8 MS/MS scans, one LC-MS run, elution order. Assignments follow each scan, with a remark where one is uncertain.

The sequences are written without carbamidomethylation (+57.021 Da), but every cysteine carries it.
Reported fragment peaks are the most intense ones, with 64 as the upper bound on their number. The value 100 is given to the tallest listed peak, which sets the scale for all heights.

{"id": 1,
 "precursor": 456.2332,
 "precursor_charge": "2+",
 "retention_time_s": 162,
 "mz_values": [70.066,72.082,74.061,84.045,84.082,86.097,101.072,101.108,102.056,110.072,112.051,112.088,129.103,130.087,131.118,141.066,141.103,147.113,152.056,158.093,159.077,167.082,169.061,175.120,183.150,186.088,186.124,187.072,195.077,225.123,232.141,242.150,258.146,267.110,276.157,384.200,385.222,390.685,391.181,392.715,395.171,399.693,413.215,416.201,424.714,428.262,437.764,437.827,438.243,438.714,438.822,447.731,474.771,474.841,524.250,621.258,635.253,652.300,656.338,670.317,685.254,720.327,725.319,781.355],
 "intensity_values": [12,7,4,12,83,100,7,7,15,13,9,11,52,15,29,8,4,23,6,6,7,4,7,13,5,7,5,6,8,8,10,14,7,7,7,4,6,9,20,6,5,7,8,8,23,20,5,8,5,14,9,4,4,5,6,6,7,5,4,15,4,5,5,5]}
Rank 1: LQEQHEK (0.95)
Calculated mass: 910.4508 Da
Intensity explained: 57%
Assigned peaks: 86.097 -> imm. L/I, 84.082 -> imm. K-NH3, 129.103 -> y1-H2O, 147.113 -> y1, 391.181 -> y6-NH3(2+), 670.317 -> y5, 102.056 -> imm. E, 130.087 -> y1-NH3, 242.150 -> b2, 110.072 -> imm. H, 84.045 -> imm. E-H2O, 390.685 -> y6-H2O(2+), 413.215 -> y3, 225.123 -> b2-NH3, 101.072 -> imm. Q, 258.146 -> y2-H2O, 276.157 -> y2, 101.108 -> imm. K, 399.693 -> y6(2+), 524.250 -> y4-NH3, 395.171 -> internal EQH, 781.355 -> y6-NH3, 652.300 -> y5-H2O

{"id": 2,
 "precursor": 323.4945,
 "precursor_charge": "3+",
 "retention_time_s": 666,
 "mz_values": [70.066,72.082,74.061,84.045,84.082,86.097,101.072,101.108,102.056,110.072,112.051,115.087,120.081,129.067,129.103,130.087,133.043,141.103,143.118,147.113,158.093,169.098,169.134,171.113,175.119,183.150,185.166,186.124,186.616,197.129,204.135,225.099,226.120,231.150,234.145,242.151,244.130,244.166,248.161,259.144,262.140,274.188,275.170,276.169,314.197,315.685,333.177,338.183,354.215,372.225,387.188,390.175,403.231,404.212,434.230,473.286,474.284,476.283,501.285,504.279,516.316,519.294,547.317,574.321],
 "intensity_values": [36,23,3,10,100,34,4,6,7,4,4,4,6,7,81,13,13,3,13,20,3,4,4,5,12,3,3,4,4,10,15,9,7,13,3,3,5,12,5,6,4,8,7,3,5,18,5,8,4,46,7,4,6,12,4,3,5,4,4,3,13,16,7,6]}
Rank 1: SHLEPEEK (0.50)
Assigned peaks: 84.082 -> imm. K-NH3, 129.103 -> y1-H2O, 70.066 -> imm. P, 86.097 -> imm. L/I, 147.113 -> y1, 130.087 -> y1-NH3, 84.045 -> imm. E-H2O, 225.099 -> b2, 338.183 -> b3, 102.056 -> imm. E, 387.188 -> y3-H2O, 101.108 -> imm. K, 110.072 -> imm. H, 74.061 -> y1(2+)

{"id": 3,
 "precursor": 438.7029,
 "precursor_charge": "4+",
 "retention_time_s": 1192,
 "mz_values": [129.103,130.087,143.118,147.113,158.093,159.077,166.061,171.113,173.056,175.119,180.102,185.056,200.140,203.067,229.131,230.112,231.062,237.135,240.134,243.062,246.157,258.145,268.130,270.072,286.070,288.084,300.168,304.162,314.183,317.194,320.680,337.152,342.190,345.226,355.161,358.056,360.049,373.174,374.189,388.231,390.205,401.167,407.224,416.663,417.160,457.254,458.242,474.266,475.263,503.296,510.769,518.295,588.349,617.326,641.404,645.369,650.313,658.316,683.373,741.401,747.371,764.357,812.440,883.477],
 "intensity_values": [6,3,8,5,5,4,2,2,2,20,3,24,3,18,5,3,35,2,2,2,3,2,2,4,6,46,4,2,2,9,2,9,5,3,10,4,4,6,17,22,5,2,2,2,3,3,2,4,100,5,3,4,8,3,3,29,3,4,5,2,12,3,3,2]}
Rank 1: ACDGNVDHAATHITNR (0.90)
Calculated mass: 1750.7805 Da
Intensity explained: 9%
Taxon: Homo sapiens
Assigned peaks: 175.119 -> y1, 158.093 -> y1-NH3, 390.205 -> y3, 503.296 -> y4, 510.769 -> y9(2+), 812.440 -> y7, 320.680 -> y5(2+), 883.477 -> y8, 741.401 -> y6

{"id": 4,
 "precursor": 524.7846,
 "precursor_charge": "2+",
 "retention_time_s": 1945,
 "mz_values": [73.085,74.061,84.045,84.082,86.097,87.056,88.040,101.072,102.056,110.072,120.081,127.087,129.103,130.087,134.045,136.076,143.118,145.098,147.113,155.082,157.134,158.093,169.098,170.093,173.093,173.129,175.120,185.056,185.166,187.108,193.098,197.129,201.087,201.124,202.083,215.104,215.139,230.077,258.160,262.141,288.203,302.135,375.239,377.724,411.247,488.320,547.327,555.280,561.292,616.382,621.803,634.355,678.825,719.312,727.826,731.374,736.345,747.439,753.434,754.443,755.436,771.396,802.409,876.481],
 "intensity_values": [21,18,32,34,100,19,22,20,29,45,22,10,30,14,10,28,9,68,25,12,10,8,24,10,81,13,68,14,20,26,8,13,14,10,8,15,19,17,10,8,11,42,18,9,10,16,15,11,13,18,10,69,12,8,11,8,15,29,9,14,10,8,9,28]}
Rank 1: TAEISSTALR (0.99)
Calculated mass: 1047.5560 Da
Intensity explained: 47%
Taxon: Homo sapiens
Assigned peaks: 86.097 -> imm. L/I, 173.093 -> b2, 634.355 -> y6, 175.120 -> y1, 145.098 -> a2, 302.135 -> b3, 84.045 -> imm. E-H2O, 102.056 -> imm. E, 747.439 -> y7, 876.481 -> y8, 74.061 -> a1, 547.327 -> y5, 201.087 -> internal AE, 173.129 -> internal IS-CO, 155.082 -> b2-H2O, 288.203 -> y2, 201.124 -> internal IS, 158.093 -> y1-NH3
Looks chimeric with: VDNDENEHQLSLR, 3+, precursor 523.58. Ions: 215.104 -> b2, 375.239 -> y3, 488.320 -> y4, 616.382 -> y5, 753.434 -> y6

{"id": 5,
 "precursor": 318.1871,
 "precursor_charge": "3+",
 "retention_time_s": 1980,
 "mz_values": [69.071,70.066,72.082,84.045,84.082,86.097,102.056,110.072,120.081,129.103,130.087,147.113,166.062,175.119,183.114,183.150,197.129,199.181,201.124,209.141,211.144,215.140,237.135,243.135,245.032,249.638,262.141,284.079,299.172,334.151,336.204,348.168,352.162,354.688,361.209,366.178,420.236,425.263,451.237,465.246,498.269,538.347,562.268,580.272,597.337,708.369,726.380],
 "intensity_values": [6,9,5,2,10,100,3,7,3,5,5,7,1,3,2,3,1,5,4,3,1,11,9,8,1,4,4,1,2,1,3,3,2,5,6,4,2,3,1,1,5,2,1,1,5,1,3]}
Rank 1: ILEVHVDK (0.99)
Calculated mass: 951.5389 Da
Intensity explained: 84%
Taxon: Homo sapiens
Assigned peaks: 86.097 -> imm. L/I, 215.140 -> internal LE-CO, 84.082 -> imm. K-NH3, 237.135 -> internal VH, 243.135 -> internal LE, 147.113 -> y1, 110.072 -> imm. H, 361.209 -> y3, 130.087 -> y1-NH3, 72.082 -> imm. V, 129.103 -> y1-H2O, 597.337 -> y5, 498.269 -> y4, 199.181 -> a2, 354.688 -> y6-H2O(2+), 366.178 -> internal EVH, 262.141 -> y2, 249.638 -> y4(2+), 348.168 -> internal EVH-H2O, 726.380 -> y6, 336.204 -> internal VHV, 209.141 -> internal VH-CO, 102.056 -> imm. E, 352.162 -> internal HVD, 299.172 -> y5(2+), 84.045 -> imm. E-H2O, 420.236 -> y7(2+), 465.246 -> internal EVHV, 708.369 -> y6-H2O

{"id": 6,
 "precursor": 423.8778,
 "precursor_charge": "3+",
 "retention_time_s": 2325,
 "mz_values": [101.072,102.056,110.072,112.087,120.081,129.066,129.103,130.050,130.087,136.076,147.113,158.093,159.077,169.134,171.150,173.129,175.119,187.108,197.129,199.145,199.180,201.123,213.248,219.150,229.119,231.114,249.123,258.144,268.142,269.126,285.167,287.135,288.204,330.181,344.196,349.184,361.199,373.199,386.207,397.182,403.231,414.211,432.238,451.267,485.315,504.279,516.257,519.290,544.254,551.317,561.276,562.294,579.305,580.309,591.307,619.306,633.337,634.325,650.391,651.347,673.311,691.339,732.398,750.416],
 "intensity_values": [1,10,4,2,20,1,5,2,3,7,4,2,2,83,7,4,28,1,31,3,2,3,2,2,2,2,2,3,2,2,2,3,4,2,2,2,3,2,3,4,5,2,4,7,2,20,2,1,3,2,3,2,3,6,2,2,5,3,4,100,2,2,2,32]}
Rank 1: QREFEEYIR (0.99)
Calculated mass: 1268.6149 Da
Intensity explained: 22%
Taxon: Homo sapiens
Assigned peaks: 175.119 -> y1, 120.081 -> imm. F, 102.056 -> imm. E, 451.267 -> y3, 136.076 -> imm. Y, 580.309 -> y4, 288.204 -> y2, 397.182 -> b3-NH3, 561.276 -> b4, 544.254 -> b4-NH3, 414.211 -> b3, 268.142 -> b2-NH3, 691.339 -> y5-H2O, 158.093 -> y1-NH3, 562.294 -> y4-H2O, 112.087 -> imm. R-NH3, 285.167 -> b2, 101.072 -> a1

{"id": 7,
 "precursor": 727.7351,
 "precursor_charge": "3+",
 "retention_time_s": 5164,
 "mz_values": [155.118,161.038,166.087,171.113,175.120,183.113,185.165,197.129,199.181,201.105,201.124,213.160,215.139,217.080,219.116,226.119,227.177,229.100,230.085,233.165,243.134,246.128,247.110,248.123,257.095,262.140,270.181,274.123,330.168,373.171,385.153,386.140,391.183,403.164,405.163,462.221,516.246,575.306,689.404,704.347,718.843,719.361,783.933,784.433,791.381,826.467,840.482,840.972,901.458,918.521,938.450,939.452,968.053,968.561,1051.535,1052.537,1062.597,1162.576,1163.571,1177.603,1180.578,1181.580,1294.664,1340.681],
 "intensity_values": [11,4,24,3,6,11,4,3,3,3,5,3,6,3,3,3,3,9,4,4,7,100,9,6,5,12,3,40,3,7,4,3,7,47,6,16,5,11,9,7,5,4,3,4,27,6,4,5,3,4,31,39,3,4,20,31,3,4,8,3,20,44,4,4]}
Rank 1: VM[+15.9949]VGVIILYDHVHPVGAFAK (0.90)
Calculated mass: 2180.1816 Da
Intensity explained: 12%
Taxon: Homo sapiens
Assigned peaks: 183.113 -> y3(2+), 689.404 -> y7, 229.100 -> b2-H2O, 247.110 -> b2, 826.467 -> y8, 201.124 -> y2-NH3, 968.561 -> y18(2+)+i, 840.482 -> y15(2+), 918.521 -> y17(2+), 784.433 -> y14(2+)+i, 1340.681 -> y12, 968.053 -> y18(2+), 783.933 -> y14(2+), 1177.603 -> y11, 1062.597 -> y10, 219.116 -> a2
Looks chimeric with: CLELFSELAEDK, 2+, precursor 727.35. Ions: 262.140 -> y2, 274.123 -> b2, 391.183 -> y3, 462.221 -> y4, 575.306 -> y5, 791.381 -> y7, 938.450 -> y8, 1051.535 -> y9, 1180.578 -> y10

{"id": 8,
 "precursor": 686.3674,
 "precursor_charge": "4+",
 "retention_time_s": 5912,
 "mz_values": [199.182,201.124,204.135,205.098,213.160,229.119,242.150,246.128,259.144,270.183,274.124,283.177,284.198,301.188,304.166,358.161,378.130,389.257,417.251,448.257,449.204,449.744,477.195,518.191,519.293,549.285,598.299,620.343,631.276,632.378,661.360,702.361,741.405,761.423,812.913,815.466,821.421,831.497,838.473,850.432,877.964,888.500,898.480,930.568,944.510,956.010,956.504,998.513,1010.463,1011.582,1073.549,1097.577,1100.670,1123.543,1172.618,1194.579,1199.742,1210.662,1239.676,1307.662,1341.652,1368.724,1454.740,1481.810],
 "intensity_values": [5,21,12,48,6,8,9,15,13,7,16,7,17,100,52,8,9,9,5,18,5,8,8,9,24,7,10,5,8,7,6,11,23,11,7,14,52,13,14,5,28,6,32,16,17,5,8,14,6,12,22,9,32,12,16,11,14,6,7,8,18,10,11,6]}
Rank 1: QSGAFLSTSEGLILQLVGDAVHPQFK (0.60)
Assigned peaks: 519.293 -> y4, 998.513 -> y9, 1097.577 -> y10, 549.285 -> y10(2+), 1210.662 -> y11
Looks chimeric with: FGVICLEDLIHEIAFPGK, 3+, precursor 686.70. Ions: 204.135 -> y2, 205.098 -> b2, 301.188 -> y3, 304.166 -> b3, 417.251 -> b4, 448.257 -> y4, 632.378 -> y6, 761.423 -> y7, 898.480 -> y8, 1239.676 -> y11, 1368.724 -> y12, 1481.810 -> y13

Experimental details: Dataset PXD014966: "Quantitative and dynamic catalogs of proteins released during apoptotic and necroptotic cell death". Sample species: Homo sapiens. The study maps proteins released by human myeloid cells undergoing TNF-induced apoptosis or necroptosis using label-free proteomics in time-course experiments. These runs are total proteomes of cells treated with vehicle, a caspase inhibitor, or TNF plus a SMAC mimetic for 1 to 7 hours. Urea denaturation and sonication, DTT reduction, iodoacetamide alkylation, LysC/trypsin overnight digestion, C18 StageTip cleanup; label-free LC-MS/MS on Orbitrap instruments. Sample details: time: 1 h; method: label-free. enzyme=trypsin. Fragmentation mode: HCD.